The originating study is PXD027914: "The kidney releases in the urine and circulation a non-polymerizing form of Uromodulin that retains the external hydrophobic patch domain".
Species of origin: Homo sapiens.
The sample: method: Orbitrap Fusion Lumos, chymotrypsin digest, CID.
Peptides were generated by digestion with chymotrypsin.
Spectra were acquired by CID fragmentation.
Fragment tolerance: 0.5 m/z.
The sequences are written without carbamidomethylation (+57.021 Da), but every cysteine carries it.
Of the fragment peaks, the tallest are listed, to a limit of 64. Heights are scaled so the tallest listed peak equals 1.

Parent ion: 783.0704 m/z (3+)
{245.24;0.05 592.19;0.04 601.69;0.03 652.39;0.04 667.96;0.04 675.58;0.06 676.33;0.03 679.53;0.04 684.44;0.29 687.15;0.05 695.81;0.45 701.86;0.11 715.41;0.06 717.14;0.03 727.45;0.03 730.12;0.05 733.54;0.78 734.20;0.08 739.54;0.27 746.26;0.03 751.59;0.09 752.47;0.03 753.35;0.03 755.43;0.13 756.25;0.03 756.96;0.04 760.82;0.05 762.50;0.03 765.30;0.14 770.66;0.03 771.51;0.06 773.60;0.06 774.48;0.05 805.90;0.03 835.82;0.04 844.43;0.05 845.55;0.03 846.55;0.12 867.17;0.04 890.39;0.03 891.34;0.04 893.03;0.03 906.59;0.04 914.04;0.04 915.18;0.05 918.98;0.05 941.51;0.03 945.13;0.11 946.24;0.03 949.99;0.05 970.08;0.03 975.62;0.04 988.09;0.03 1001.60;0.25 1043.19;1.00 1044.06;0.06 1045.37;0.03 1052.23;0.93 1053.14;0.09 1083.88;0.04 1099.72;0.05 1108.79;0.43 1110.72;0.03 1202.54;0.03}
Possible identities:
1) AADTCPEVKMVGLEGSDKLTIL [0.90]
Backbone bonds with an ion: 9 of 21
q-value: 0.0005
Protein match: Ficolin-2 (FCN2, Q15485)
Position in protein: 28-49
Measured neutral mass: 2346.189 Da
Termini: one end was not made by the enzyme
Annotation: y2 = 245.24, y6-H2O = 684.44, b20³⁺ = 701.86, b21-H2O³⁺ = 733.54, b21³⁺ = 739.54, b14²⁺ = 751.59, b8 = 844.43, b8 isotope = 845.55, y8 = 846.55, y17²⁺ = 915.18, b18²⁺ = 945.13, y9 = 975.62, b19²⁺ = 1001.60, b20-H2O²⁺ = 1043.19, b20²⁺ = 1052.23, b21²⁺ = 1108.79, b11 = 1202.54